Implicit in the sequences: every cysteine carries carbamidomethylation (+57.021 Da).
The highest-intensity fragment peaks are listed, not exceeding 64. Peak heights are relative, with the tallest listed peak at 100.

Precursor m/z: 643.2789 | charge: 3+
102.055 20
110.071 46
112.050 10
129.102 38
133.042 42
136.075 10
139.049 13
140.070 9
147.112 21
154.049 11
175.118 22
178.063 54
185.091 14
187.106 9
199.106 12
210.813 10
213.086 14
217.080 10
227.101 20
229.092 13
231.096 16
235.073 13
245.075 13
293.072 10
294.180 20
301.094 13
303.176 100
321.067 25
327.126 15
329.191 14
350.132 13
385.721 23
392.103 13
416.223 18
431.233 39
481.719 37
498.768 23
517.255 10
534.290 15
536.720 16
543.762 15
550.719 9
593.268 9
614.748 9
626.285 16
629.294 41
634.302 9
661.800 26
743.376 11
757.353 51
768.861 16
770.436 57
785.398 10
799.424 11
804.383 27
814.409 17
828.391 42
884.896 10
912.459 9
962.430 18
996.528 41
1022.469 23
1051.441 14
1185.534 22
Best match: CCATLHYGHAGAPNDQR, probability 99%
Modified residues: only the fixed ones | Molecular formula: C78H118N28O26S2 | Monoisotopic mass: 1926.8213 Da | Precursor mass error: -3.4 ppm | Matched intensity: 41% | Stretches of unproven order: T4-L5, G8-H9, P13-D15
Marked peaks:
mz,ion
110.071,Imm-H
133.042,a1
136.075,Imm-Y
175.118,y1
293.072,a2
303.176,y2
321.067,b2
327.126,int. PND
392.103,b3
550.719,b9++
593.268,y11++
614.748,b11++
629.294,y5
661.800,y12++
757.353,y7
768.861,y14++
804.383,y15++
828.391,y8
1022.469,y10
1185.534,y11

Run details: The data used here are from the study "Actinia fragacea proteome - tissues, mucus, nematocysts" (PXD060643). The sample was sourced from Actinia fragacea. Conditions of this sample: extract: SDT buffer protein extract, trypsin digest. The peptides result from digestion with trypsin. These spectra were measured on Q Exactive HF.